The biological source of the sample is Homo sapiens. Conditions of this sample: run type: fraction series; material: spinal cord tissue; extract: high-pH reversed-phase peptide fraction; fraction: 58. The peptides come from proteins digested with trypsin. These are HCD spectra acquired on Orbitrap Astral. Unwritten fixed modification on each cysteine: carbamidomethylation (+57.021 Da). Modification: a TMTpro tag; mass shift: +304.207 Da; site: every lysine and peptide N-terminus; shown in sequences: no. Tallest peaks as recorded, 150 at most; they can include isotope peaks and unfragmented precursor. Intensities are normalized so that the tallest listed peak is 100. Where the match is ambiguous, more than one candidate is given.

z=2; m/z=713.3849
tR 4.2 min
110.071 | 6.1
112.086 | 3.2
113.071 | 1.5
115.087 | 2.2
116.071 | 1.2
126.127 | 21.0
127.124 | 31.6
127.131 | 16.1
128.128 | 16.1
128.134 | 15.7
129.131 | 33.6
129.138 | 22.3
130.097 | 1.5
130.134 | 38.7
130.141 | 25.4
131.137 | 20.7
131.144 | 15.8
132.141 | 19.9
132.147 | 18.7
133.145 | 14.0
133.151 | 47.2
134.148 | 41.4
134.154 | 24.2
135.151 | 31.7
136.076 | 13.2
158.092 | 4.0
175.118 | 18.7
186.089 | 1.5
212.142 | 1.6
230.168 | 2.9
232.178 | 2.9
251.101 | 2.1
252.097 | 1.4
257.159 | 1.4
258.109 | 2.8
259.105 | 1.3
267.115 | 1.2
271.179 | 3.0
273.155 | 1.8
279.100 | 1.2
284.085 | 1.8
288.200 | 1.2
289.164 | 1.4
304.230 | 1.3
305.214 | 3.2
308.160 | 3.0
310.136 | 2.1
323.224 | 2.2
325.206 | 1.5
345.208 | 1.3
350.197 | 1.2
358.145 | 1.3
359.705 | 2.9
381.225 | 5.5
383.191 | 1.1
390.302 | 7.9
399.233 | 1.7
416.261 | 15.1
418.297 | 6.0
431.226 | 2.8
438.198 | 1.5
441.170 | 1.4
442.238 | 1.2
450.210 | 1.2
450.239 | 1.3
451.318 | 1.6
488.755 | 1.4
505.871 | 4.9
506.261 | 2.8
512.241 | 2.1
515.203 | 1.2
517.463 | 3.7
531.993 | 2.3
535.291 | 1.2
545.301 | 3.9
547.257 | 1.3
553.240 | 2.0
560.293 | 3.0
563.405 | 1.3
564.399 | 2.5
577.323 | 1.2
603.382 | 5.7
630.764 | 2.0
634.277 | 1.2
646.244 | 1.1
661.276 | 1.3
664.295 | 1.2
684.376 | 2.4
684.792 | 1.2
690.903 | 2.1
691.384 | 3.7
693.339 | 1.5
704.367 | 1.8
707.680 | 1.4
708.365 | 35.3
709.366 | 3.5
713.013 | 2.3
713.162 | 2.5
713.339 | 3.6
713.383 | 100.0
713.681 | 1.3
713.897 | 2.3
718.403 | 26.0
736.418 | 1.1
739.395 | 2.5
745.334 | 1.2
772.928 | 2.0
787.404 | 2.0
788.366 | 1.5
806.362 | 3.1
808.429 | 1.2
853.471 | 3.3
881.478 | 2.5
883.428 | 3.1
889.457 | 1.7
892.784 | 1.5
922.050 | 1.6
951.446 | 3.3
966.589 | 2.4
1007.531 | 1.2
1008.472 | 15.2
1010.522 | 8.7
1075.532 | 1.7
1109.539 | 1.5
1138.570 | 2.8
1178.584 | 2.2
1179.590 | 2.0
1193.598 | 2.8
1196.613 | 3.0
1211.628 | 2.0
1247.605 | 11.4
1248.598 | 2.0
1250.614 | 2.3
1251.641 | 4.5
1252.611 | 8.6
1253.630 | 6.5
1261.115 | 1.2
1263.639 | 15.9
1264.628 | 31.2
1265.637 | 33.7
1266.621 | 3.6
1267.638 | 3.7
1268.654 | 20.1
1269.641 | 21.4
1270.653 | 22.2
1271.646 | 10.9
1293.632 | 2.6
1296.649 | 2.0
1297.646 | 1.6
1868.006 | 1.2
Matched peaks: 175.118 y1 +R | 288.200 y2 +L | 416.261 y3 +Q | 545.301 y4 +E | 273.155 y4(2+) | 708.365 y5 +Y | 951.446 y7 +QD | 1008.472 y8 +G | 418.297 b1 +L | 603.382 b3 +GQ | 718.403 b4 +D | 881.478 b5 +Y | 1010.522 b6 +E | 1138.570 b7 +Q | 1251.641 b8 +L | 158.092 y1-NH3 | 271.179 y2-NH3 | 399.233 y3-NH3 | 806.362 y6-NH3 | 390.302 a1 | 853.471 a5 | 713.383 precursor(2+) | 112.086 R-NH3 immonium | 136.076 Y immonium | 305.214 tag ion | 126.127 reporter | 127.124 reporter | 127.131 reporter | 128.128 reporter | 128.134 reporter | 129.131 reporter | 129.138 reporter | 130.134 reporter | 130.141 reporter | 131.137 reporter | 131.144 reporter | 132.141 reporter | 132.147 reporter | 133.145 reporter | 133.151 reporter | 134.148 reporter | 134.154 reporter | 135.151 reporter | 709.366 y5 13C
Best match: LGQDYEQLR
Estimated probability: 99%
Monoisotopic mass: 1424.7584 Da | Error: -2.2 ppm | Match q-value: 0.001 | From protein: Calpain-1 catalytic subunit (CAPN1, P07384) | Position in protein: 38-46 | Precursor neutral mass: 1424.755 Da | Termini: one end was not made by the enzyme | Stretches of unproven order: none